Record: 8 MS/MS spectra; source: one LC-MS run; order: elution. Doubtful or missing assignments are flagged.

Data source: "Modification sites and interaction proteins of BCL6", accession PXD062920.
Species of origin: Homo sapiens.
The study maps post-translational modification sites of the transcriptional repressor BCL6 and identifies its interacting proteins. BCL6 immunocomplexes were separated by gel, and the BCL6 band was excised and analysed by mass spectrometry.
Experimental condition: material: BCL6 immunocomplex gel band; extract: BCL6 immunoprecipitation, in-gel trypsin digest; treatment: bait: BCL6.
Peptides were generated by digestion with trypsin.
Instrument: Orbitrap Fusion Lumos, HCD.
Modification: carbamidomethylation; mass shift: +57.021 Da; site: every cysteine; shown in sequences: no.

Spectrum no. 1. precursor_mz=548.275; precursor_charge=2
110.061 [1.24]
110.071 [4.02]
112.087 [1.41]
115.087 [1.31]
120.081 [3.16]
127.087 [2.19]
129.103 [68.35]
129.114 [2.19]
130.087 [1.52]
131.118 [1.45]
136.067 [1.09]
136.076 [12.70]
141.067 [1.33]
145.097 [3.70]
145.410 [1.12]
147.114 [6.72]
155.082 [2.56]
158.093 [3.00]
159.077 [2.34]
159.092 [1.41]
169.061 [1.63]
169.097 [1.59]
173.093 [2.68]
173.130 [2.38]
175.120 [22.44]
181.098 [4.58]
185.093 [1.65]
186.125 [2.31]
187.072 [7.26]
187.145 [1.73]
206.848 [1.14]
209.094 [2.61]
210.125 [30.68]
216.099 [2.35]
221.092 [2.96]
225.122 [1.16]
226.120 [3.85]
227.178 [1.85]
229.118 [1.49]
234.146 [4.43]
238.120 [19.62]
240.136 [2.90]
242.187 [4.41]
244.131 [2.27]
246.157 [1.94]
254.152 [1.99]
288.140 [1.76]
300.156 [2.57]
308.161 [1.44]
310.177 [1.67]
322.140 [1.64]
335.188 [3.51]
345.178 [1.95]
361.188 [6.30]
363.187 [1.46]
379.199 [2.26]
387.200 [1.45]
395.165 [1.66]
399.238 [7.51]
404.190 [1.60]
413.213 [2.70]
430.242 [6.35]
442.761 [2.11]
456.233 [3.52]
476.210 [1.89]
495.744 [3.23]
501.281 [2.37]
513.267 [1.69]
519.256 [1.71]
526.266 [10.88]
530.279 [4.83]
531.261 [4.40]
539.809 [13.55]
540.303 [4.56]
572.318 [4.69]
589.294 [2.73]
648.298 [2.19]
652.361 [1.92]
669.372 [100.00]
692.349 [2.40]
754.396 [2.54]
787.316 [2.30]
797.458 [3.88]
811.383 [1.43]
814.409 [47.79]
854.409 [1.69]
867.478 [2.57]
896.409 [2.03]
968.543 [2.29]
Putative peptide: KSYQIDADR [0.90]
Fragment annotation:
- imm(R-NH3), 112.087
- imm(R), 129.114
- imm(Y), 136.076
- y1-NH3, 158.093
- y1, 175.120
- y3, 361.188
- b3, 379.199
- y4, 476.210
- y5, 589.294

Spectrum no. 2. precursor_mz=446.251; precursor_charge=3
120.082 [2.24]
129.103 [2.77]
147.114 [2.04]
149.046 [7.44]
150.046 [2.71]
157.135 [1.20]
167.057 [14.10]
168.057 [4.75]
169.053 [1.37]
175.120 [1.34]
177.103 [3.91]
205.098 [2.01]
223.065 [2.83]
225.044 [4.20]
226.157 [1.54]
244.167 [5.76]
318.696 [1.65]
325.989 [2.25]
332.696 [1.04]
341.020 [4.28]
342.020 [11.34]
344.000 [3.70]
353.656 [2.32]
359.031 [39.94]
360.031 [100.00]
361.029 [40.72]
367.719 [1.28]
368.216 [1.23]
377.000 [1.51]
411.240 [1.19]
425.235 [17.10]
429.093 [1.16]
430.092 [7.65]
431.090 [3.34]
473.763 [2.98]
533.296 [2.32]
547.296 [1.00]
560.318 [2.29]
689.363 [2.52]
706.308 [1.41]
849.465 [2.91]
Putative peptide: SVVGLHAASKDPR [0.50]; or other [0.50]
Fragment annotation:
- y1, 175.120
- b7++, 332.696
- b8++, 368.216
- b11++, 533.296

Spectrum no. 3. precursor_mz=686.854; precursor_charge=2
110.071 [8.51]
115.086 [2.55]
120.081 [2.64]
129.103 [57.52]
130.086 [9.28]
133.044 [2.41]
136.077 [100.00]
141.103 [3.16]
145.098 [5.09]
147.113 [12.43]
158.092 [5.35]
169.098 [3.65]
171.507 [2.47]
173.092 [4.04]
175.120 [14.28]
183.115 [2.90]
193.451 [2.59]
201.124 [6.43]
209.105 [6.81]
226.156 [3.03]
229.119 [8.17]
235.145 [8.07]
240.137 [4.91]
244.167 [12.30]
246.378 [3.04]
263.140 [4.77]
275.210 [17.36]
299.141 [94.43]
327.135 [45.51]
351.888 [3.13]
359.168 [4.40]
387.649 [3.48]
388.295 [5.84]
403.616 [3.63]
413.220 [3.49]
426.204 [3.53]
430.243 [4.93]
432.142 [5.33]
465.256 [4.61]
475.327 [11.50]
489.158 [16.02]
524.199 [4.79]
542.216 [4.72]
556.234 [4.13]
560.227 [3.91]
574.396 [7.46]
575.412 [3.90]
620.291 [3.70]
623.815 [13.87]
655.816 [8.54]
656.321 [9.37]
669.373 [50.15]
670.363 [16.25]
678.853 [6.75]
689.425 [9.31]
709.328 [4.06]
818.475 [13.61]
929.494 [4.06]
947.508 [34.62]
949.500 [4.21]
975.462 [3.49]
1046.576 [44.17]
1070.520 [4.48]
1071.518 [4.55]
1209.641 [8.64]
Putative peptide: YYVEEDVSIKK [0.99]
Fragment annotation:
- y1-H2O, 129.103
- y1-NH3, 130.086
- imm(Y), 136.077
- y1, 147.113
- internal SI-H2O, 183.115
- internal SI, 201.124
- internal VE, 229.119
- internal YV-CO, 235.145
- internal YV, 263.140
- y2, 275.210
- a2, 299.141
- b2, 327.135
- y3, 388.295
- b3, 426.204
- y8-H2O++, 465.256
- y4, 475.327
- y5, 574.396
- y6, 689.425
- y7, 818.475
- y8-H2O, 929.494
- y8, 947.508
- y9, 1046.576
- y10, 1209.641

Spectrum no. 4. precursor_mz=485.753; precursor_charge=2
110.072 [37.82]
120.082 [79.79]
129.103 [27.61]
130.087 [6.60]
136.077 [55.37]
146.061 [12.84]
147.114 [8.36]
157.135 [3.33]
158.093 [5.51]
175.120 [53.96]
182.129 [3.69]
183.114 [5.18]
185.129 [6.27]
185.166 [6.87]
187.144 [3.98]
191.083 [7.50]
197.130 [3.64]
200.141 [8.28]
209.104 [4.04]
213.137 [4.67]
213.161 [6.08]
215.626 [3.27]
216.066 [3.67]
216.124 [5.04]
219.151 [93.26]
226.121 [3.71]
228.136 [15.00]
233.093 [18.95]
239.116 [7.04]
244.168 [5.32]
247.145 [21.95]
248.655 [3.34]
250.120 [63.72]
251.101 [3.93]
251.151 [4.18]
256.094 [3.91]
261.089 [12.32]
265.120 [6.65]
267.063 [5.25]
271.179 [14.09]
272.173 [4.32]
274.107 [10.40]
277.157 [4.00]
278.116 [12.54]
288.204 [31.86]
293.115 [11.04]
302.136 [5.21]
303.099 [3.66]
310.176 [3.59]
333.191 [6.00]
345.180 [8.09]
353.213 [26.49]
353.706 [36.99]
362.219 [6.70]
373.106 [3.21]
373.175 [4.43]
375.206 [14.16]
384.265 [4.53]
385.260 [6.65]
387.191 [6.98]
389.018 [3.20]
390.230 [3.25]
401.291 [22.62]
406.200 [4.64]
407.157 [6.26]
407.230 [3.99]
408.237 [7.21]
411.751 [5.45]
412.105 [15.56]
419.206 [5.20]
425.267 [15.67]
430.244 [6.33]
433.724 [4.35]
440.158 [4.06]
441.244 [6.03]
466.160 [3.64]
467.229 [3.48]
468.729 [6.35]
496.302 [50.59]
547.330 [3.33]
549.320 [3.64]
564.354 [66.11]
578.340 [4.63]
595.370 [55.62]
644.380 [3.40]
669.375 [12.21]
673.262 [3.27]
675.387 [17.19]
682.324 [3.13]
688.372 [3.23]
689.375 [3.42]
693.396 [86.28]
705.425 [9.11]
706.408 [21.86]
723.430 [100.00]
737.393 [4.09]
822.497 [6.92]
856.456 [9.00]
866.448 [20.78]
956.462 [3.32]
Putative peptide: NYEYLIR [0.99]
Fragment annotation:
- imm(Y), 136.077
- y1-NH3, 158.093
- y1, 175.120
- a2, 250.120
- b2-NH3, 261.089
- y2-NH3, 271.179
- b2, 278.116
- y2, 288.204
- y3-NH3, 384.265
- y3, 401.291
- internal EYL, 406.200
- b3, 407.157
- y4-NH3, 547.330
- y4, 564.354
- y5-H2O, 675.387
- y5, 693.396
- y6, 856.456
Another precursor seems to contribute: FVQVAHLR/2 at m/z 485.28, with b2 247.145, b3 375.206, y3 425.267, y4 496.302, y5 595.370, y6 723.430, y7 822.497

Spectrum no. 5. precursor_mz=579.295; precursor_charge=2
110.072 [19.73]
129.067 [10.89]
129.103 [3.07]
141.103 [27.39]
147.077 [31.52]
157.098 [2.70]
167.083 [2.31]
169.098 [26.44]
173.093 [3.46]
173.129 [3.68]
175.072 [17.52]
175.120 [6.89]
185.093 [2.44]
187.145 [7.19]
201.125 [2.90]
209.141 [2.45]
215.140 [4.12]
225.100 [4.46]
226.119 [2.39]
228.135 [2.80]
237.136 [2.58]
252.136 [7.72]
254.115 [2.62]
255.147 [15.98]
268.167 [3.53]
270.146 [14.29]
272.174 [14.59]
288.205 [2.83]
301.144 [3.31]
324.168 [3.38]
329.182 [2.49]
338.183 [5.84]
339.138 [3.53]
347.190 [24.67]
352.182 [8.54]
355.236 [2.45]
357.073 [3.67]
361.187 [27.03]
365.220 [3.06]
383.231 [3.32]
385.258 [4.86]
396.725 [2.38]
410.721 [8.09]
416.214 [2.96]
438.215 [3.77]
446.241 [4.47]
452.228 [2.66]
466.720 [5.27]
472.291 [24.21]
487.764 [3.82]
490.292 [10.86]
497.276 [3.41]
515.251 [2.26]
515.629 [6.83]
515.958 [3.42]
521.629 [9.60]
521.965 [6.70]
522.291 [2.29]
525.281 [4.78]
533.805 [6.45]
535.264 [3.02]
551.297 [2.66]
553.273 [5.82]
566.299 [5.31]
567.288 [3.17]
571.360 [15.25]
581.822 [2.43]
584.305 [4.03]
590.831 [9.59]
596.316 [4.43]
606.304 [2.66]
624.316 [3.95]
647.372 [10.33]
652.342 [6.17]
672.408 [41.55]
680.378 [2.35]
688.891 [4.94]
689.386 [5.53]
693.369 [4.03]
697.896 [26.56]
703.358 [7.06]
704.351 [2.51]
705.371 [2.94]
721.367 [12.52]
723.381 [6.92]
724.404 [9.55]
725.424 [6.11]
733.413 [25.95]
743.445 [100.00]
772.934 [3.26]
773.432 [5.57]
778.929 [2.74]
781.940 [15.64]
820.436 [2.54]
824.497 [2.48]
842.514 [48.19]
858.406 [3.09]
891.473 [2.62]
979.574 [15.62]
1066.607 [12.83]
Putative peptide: VTVYEYDIR [0.90]
Fragment annotation:
- a2, 173.129
- y1, 175.120
- b2, 201.125
- y2, 288.205
- y4, 566.299
- y6, 858.406

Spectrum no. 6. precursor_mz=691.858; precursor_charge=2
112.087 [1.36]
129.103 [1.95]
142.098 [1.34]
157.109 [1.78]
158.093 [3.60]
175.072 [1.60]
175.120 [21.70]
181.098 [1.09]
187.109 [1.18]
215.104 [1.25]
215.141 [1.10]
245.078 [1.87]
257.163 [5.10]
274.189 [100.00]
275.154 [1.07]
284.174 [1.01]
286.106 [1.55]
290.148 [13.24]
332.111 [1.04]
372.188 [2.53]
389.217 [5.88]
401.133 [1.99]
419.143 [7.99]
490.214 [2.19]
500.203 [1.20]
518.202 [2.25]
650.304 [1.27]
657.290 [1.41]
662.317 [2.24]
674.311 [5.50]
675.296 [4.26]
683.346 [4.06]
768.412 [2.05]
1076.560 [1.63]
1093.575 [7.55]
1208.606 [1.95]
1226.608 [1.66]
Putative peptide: RYLTSFPIDDR [0.90]
Fragment annotation:
- imm(R-NH3), 112.087
- y1-H2O, 157.109
- y1-NH3, 158.093
- y1, 175.120
- y2, 290.148
- parent-NH3++, 683.346
- b6, 768.412
- b9-NH3, 1076.560
- b9, 1093.575
- b10, 1208.606
- y10, 1226.608

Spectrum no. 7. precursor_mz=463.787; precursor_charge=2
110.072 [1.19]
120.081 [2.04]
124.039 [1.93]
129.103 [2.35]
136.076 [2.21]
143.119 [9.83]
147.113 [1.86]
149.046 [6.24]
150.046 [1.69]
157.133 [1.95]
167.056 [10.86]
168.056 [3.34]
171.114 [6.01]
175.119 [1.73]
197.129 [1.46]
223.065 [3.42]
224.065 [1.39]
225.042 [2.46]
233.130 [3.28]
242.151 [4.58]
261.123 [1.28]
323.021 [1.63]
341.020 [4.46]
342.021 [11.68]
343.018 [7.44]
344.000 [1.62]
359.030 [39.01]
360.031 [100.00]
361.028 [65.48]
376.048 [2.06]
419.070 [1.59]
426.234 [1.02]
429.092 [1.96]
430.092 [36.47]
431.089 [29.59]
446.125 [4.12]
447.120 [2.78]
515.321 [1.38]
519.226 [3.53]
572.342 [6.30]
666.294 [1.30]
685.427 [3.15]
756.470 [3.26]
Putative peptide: GLALGPSLAK [0.90]
Fragment annotation:
- y1-H2O, 129.103
- a2, 143.119
- y1, 147.113
- b2, 171.114
- b3, 242.151
- y5, 515.321
- y6, 572.342
- y7, 685.427
- y8, 756.470

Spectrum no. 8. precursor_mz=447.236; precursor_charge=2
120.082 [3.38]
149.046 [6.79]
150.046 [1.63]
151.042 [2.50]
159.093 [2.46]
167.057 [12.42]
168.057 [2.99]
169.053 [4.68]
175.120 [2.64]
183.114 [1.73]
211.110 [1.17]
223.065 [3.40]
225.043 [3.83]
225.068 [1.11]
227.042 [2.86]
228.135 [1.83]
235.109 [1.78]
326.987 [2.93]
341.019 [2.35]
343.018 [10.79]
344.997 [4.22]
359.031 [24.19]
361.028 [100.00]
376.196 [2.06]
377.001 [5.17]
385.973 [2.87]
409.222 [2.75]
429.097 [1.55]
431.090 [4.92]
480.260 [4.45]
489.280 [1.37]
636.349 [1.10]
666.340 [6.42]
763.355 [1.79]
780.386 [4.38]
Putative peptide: INWASFR [0.90]
Fragment annotation:
- imm(F), 120.082
- imm(W), 159.093
- y1, 175.120
- b2-NH3, 211.110
- b2, 228.135
- y3, 409.222
- y4, 480.260
- y5, 666.340
- y6-NH3, 763.355
- y6, 780.386